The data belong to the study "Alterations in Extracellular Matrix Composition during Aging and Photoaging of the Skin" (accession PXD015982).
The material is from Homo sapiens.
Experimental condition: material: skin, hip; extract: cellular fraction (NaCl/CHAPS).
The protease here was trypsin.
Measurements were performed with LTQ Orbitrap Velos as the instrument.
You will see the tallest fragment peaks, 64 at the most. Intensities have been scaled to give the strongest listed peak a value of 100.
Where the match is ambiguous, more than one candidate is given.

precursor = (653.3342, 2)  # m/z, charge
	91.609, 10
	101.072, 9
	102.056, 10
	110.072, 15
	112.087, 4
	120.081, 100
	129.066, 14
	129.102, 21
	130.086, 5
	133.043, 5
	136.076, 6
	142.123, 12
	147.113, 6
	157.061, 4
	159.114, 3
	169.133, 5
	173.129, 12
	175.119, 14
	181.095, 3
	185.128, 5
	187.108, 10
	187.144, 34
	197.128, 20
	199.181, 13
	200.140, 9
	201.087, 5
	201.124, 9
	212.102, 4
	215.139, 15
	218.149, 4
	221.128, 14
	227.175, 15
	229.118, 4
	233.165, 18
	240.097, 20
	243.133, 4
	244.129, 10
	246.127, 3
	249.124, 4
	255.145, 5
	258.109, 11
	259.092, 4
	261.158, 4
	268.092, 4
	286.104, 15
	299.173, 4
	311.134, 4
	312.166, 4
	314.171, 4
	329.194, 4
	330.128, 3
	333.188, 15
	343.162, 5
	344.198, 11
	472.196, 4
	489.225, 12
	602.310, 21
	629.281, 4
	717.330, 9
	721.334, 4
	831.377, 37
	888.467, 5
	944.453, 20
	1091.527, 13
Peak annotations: 175.12 (y1 +R) | 329.19 (y3 +GP) | 489.23 (y4 +C[Carbamidomethyl]) | 602.31 (y5 +L) | 717.33 (y6 +D) | 831.38 (y7 +N) | 944.45 (y8 +I) | 1091.53 (y9 +F) | 215.14 (b2 +LT) | 255.15 (y2-17) | 312.17 (y3-17) | 472.20 (y4-17) | 197.13 (b2-18) | 344.20 (b3-18) | 187.14 (a2) | 201.12 (int(DL-28)) | 221.13 (int(TF-28)) | 229.12 (int(DL)) | 233.17 (int(FI-28)) | 249.12 (int(TF)) | 261.16 (int(FI)) | 343.16 (int(IND)) | 112.09 (imm R-17) | 120.08 (imm F) | 133.04 (imm C(cam))
Candidates:
  LTFINDLC[Carbamidomethyl]GPR, secure, 99%
Monoisotopic mass: 1304.6547 Da; Mass error: -0.7 ppm; Intensity explained: 56%; Bond coverage: 8 of 10; Stretches of unproven order: L1-T2, G9-P10